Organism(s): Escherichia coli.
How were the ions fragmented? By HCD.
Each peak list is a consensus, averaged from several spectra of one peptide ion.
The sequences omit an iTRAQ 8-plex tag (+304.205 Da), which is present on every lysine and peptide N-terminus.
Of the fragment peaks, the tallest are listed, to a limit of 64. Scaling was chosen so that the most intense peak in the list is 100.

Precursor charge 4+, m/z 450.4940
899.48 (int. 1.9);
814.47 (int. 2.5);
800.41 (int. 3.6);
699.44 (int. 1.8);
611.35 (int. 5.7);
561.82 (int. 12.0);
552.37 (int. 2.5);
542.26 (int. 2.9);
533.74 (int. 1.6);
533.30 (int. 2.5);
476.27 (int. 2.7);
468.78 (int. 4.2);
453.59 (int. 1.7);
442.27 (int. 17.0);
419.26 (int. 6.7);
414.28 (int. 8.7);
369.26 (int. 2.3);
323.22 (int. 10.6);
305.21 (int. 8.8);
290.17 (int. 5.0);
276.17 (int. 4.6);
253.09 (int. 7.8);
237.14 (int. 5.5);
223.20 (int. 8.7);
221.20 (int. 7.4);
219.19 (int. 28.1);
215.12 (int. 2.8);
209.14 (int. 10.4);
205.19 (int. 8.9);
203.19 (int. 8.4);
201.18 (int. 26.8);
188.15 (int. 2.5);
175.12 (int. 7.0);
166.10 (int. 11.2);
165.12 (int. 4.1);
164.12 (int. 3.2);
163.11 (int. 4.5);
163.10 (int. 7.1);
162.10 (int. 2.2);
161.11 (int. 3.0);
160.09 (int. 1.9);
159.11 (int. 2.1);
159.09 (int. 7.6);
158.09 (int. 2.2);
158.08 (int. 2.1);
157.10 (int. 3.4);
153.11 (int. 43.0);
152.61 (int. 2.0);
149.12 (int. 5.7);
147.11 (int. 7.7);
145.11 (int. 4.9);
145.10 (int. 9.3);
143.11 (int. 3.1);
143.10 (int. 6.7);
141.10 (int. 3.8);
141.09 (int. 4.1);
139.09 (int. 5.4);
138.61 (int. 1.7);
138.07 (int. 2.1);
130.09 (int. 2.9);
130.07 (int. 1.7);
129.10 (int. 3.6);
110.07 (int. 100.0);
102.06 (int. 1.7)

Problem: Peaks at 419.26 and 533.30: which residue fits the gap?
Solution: The gap is 114.04, which matches asparagine (N), residue mass 114.04.

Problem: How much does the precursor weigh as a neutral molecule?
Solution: M = (m/z − 1.00728) × 4 = 1797.947 Da.

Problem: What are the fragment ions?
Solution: y2 552.37 | y3 699.44 | y4 814.47 | y5^2 476.27 | b1 419.26 | b2 533.30 | b7-NH3^2 542.26 | H immonium 110.07 | tag ion 305.21

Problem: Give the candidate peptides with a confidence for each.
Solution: NNDTVHDFTK
ID confidence: 99%

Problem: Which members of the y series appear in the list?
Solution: y2, y3, y4 and y5.

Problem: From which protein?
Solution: Cytosol non-specific dipeptidase (pepD, P15288), residues 84 to 93.

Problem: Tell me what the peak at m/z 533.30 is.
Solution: The ion observed at m/z 533.30 is b2. It represents the first 2 residues (NN), charge 1+.